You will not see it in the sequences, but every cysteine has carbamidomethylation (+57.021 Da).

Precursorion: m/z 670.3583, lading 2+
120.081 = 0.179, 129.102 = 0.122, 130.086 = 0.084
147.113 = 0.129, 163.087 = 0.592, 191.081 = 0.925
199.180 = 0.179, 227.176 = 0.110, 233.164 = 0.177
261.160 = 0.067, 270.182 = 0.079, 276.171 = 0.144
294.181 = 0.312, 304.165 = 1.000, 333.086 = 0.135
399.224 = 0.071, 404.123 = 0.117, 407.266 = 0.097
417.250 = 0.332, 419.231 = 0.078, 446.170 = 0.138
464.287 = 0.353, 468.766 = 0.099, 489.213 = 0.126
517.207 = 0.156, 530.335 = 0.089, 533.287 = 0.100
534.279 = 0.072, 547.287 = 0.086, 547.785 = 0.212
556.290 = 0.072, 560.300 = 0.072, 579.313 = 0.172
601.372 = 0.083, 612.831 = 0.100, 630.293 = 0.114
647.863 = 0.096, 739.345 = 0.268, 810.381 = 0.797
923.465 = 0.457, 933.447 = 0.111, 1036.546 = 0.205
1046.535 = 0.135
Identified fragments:
| m/z | ion |
|---|---|
| 147.113 | y1 |
| 294.181 | y2 |
| 407.266 | y3 |
| 464.287 | y4 |
| 579.313 | y5 |
| 739.345 | y6 |
| 810.381 | y7 |
| 923.465 | y8 |
| 1036.546 | y9 |
| 191.081 | b1 |
| 304.165 | b2 |
| 417.250 | b3 |
| 530.335 | b4 |
| 601.372 | b5 |
| 933.447 | b8 |
| 1046.535 | b9 |
| 129.102 | y1-18 |
| 130.086 | y1-17 |
| 163.087 | a1 |
| 276.171 | a2 |
| 199.180 | int(IL-28) |
| 227.176 | int(IL) |
| 233.164 | int(LF-28) |
| 261.160 | int(LF) |
| 333.086 | int(CDG) |
| 404.123 | int(ACDG) |
| 446.170 | int(CDGL) |
| 120.081 | imm(F) |
Best hit: (+43.01)-FILLACDGLFK - almost certain
Modifications: carbamylation on the N-terminus
Molecular formula: C63H98N14O16S
Calculated monoisotopic mass: 1338.7006 Da
Mass error: +1.1 ppm
Bond coverage: 10 of 10
Source protein: Integrin-linked kinase-associated serine/threonine phosphatase 2C (ILKAP, Q9H0C8)
Protein's organism: Homo sapiens

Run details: Sample: Homo sapiens. Proteins were subjected to digestion with trypsin. Fragment ions were generated by HCD.